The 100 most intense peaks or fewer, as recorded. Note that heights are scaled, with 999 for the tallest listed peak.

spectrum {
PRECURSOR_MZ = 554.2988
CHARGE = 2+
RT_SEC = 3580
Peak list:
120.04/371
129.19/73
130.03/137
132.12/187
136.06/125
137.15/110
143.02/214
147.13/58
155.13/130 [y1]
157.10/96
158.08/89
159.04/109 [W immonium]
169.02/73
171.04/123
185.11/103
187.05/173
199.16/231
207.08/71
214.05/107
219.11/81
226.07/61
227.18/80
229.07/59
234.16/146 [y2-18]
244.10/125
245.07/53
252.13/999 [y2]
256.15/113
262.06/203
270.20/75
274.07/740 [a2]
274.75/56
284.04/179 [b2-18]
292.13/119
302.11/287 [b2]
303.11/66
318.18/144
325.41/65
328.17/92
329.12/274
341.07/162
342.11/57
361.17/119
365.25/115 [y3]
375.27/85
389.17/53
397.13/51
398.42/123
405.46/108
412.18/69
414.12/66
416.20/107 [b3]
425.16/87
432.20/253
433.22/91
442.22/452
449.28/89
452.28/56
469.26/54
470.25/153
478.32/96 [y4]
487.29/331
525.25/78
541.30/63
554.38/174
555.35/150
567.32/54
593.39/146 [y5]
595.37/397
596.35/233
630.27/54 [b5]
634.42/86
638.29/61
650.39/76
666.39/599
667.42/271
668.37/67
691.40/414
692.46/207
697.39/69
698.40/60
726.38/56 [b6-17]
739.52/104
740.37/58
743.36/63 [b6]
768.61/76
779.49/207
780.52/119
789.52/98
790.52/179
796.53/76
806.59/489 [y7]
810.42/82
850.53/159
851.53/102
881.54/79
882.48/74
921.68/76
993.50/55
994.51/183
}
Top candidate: DWNVDLIPK[+8.0142] [very high]
Mods: a heavy SILAC label on K9
Theoretical neutral mass: 1106.5852 Da
Cleavages seen: 7 of 8
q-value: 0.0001
Observed mass: 1106.583 Da

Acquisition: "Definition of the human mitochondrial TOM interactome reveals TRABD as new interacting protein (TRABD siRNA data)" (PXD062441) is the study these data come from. organism=Homo sapiens. Conditions of this sample: strain: HEK293 Flp-In T-REx; material: whole cell lysate; medium: SILAC DMEM high glucose with 10% dialyzed FBS; time: 72 h after siRNA transfection; silac mix: TRABD siRNA versus non-targeting siRNA. Protein cleavage by trypsin. MS2 spectra: HCD, acquired on Orbitrap Ascend. Low-resolution MS/MS; allow 0.5 m/z on fragment masses.